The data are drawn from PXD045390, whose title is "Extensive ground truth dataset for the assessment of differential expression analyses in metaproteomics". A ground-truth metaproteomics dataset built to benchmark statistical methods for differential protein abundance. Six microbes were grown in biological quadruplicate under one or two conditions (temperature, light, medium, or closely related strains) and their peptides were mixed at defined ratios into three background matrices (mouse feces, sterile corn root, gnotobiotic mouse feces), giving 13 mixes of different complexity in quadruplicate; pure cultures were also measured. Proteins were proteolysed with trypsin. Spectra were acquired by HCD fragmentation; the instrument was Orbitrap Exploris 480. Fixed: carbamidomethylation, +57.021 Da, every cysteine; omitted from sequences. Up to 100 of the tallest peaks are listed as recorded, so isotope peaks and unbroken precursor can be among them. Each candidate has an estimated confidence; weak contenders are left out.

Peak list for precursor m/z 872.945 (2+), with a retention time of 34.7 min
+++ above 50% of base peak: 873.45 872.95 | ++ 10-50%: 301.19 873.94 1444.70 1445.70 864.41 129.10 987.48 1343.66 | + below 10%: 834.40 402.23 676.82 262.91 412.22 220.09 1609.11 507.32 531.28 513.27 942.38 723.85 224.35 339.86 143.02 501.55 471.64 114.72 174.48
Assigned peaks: 301.19 -> y_3; 987.48 -> y_9; 1343.66 -> y_12; 402.23 -> b_4; 531.28 -> b_5; 1444.70 -> b_13; 129.10 -> y_1-H2O; 412.22 -> y_4-NH3; 513.27 -> b_5-H2O; 872.95 -> precursor++; 873.45 -> precursor++ isotope; 873.94 -> precursor++ 2nd isotope; 1445.70 -> b_13 isotope
Suggested sequence: SSKVEQVASRDEQPGK
ID confidence: 0.90
Modified residues: none
Molecular formula: C71H121N23O28
Calculated monoisotopic mass: 1743.8751 Da
Observed mass: 1743.875 Da
Residues whose order the peaks leave open: S1-V4, Q6-V7, A8-Q13, P14-K16